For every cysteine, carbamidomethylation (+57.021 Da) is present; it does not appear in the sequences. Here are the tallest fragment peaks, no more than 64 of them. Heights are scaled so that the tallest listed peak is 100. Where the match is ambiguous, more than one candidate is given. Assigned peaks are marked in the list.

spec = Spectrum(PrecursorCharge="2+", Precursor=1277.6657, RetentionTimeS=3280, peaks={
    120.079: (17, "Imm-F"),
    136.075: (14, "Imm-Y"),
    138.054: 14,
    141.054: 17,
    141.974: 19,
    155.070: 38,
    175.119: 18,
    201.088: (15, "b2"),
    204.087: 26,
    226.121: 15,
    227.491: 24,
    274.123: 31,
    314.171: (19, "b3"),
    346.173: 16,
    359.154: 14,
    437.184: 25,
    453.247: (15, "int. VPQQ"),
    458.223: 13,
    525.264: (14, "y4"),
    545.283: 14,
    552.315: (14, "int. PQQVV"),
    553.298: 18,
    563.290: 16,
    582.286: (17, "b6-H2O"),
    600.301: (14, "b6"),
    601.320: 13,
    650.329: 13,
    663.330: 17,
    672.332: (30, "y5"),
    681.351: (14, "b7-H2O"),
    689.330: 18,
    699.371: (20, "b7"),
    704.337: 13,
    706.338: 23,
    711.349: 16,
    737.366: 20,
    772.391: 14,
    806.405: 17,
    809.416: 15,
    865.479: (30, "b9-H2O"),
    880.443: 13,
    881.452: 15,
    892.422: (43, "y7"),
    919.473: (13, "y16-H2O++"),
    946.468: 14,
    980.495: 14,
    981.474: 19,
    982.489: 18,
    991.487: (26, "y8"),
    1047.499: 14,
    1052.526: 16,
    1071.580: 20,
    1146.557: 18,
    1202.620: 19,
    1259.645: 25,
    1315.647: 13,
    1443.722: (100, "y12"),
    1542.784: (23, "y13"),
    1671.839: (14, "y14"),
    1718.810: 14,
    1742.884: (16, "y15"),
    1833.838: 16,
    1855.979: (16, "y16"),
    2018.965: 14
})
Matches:
1) EALAQSVLAEVPQQVVGYFNTYK, probability 99%
Modified residues: none | Formula: C117H180N28O36 | Theoretical neutral mass: 2553.3115 Da | Precursor error: +2.1 ppm | Matched intensity: 39% | Cleavages seen: 12 of 22 | Protein: Copine-3 (CPNE3, A5PJY9) | Position in protein: 501-523 | Taxon: Bos taurus

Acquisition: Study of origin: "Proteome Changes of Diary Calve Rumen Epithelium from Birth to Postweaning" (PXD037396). The material is from Bos taurus. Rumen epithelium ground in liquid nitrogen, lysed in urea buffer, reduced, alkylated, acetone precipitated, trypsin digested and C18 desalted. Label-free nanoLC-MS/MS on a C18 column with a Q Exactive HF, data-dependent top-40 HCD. Experimental condition: strain: Holstein; material: rumen epithelium. Protease: trypsin. For these measurements the instrument was Q Exactive HF and fragmentation was done by HCD.